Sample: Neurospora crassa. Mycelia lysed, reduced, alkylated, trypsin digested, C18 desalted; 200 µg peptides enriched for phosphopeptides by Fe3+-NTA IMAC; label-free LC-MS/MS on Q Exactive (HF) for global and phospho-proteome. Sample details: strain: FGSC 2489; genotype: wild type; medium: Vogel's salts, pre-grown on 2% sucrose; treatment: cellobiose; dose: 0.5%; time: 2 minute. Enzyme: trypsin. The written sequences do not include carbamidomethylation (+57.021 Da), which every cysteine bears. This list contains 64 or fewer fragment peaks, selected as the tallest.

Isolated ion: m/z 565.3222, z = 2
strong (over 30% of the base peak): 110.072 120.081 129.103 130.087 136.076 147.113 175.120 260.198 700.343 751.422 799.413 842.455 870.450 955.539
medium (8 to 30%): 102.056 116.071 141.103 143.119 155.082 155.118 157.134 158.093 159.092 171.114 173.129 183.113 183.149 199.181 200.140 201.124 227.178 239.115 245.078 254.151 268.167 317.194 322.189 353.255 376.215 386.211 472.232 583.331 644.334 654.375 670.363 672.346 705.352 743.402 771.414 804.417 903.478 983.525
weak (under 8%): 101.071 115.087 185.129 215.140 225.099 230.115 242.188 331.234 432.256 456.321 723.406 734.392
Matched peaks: [(102.056, "immonium E"), (129.103, "y1-H2O"), (130.087, "y1-NH3"), (147.113, "y1"), (159.092, "immonium W"), (242.188, "y2-H2O"), (260.198, "y2"), (331.234, "y3"), (472.232, "b3"), (672.346, "a5"), (700.343, "b5"), (771.414, "a6"), (799.413, "b6"), (842.455, "a7"), (870.450, "b7"), (955.539, "a8"), (983.525, "b8")]
Putative peptide: WERVEVALK, 0.99
Mods: none | Precursor mass error: +0.6 ppm | Share of listed intensity explained: 48% | Source protein: 2,3-bisphosphoglycerate-independent phosphoglycerate mutase (emp-6, Q7S5B2) | Organism: Neurospora crassa | Measured neutral mass: 1128.630 Da | Residues the ladder does not order: W1-R3, V4-E5